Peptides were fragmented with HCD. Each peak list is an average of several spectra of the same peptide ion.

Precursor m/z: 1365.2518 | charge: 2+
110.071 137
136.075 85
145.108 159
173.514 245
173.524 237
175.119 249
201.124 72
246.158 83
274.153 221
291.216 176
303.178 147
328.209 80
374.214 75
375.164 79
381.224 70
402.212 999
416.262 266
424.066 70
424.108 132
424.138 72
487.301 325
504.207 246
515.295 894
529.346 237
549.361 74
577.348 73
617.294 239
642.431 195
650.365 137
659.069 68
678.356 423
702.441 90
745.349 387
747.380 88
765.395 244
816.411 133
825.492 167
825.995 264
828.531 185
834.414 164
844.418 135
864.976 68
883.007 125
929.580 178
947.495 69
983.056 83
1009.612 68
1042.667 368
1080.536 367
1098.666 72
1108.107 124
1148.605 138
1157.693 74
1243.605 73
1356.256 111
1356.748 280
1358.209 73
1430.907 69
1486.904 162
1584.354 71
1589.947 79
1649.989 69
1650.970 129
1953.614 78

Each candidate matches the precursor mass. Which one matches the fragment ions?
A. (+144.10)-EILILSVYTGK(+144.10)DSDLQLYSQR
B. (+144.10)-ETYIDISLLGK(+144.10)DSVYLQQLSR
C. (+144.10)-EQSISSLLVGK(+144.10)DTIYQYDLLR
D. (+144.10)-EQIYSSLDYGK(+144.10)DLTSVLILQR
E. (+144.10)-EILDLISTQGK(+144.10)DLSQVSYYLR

D

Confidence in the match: confident, 99%
Marked peaks: y1 +R = 175.119, y2 +Q = 303.178, y3 +L = 416.262, y4 +I = 529.346, y5 +L = 642.431, y7 +SV = 828.531, y8 +T = 929.580, y9 +L = 1042.667, y10 +D = 1157.693, y12 +GK(+144.10) = 1486.904, y13 +Y = 1649.989, y13²⁺ = 825.492, y14²⁺ +D = 883.007, y16²⁺ +SL = 983.056, y18²⁺ +YS = 1108.107, b1 +(+144.10)-E = 274.153, b2 +Q = 402.212, b3 +I = 515.295, b4 +Y = 678.356, b5 +S = 765.395, b8 +SLD = 1080.536, b9 +Y = 1243.605, b12²⁺ +GK(+144.10)D = 844.418, b5-H2O = 747.380, b6-H2O = 834.414, b7-H2O = 947.495, a1 = 246.158, a2 = 374.214, a3 = 487.301, a4 = 650.365, p-H2O²⁺ = 1356.256, p-NH3²⁺ = 1356.748, internal SL = 201.124, imm. Y = 136.075, tag ion = 145.108, y13²⁺ isotope = 825.995, y13 isotope = 1650.970